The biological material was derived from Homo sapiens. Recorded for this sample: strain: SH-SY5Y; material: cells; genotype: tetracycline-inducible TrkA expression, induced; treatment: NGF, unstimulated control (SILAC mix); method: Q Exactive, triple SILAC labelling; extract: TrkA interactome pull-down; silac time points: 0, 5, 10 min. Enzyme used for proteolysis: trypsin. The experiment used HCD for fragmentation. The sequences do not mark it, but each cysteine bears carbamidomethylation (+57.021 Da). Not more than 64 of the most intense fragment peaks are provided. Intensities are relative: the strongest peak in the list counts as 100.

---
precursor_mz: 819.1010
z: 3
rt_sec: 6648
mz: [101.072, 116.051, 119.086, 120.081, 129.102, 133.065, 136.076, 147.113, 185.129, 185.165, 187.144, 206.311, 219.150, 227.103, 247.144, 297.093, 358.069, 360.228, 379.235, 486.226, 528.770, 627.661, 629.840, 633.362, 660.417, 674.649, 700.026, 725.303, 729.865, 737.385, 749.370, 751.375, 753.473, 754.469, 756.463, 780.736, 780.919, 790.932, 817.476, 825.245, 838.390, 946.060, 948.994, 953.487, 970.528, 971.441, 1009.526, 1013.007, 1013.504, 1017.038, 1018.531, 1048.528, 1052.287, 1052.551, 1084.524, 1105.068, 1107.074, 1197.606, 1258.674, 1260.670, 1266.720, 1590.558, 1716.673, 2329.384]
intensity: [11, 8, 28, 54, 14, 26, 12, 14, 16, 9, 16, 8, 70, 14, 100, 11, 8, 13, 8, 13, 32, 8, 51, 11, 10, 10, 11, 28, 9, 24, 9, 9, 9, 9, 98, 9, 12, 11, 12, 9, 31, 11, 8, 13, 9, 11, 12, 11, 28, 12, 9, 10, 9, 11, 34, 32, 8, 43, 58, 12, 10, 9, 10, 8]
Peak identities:
- Imm-F, 120.081
- y1-H2O, 129.102
- y1, 147.113
- internal LA, 185.129
- a2, 219.150
- internal PE, 227.103
- b2, 247.144
- b3, 360.228
- b8++, 486.226
- y11++, 629.840
- y6, 660.417
- y14-H2O++, 790.932
- b8, 971.441
- y17++, 1013.007
- y18++, 1048.528
- b9, 1084.524
- y19++, 1105.068
- b10, 1197.606
- y11, 1258.674
Sequences that fit: {"VFLAECHNLLPEQ[Deamidated]DKMLVAVK": "good"}
PTMs: deamidation on Q13
Chemical formula: C110H179N27O32S2
Monoisotopic mass: 2454.2651 Da
Mass error: +6.5 ppm
Protein: High affinity nerve growth factor receptor (NTRK1, P04629)
Protein positions: 524-544
Species: Homo sapiens